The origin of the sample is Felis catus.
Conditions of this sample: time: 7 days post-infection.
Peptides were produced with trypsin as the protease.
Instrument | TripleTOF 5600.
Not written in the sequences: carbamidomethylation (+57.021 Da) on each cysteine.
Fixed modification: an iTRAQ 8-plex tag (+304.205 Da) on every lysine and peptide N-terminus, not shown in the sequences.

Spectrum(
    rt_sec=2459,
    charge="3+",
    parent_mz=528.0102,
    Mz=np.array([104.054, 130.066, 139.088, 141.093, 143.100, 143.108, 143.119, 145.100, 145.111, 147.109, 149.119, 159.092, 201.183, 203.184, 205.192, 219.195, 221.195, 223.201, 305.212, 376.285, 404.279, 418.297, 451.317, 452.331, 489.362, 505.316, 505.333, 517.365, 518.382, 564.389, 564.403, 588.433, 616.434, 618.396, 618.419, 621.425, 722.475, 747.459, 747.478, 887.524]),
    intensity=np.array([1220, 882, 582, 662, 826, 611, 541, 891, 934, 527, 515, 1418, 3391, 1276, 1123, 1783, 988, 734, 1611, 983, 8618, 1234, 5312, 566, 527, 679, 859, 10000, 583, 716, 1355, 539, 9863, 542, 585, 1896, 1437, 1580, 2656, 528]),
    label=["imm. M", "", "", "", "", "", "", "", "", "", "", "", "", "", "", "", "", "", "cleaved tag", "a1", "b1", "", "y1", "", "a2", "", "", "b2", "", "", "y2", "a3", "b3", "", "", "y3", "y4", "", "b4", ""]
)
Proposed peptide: VIVMLTGLK
Confidence in the match: confident, 99%
Chemical formula: C59[13C]14H132N16[15N]2O17S
Theoretical neutral mass: 1581.0149 Da
Explained intensity: 64%
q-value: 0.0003
Organism: Felis catus
Precursor neutral mass: 1581.009 Da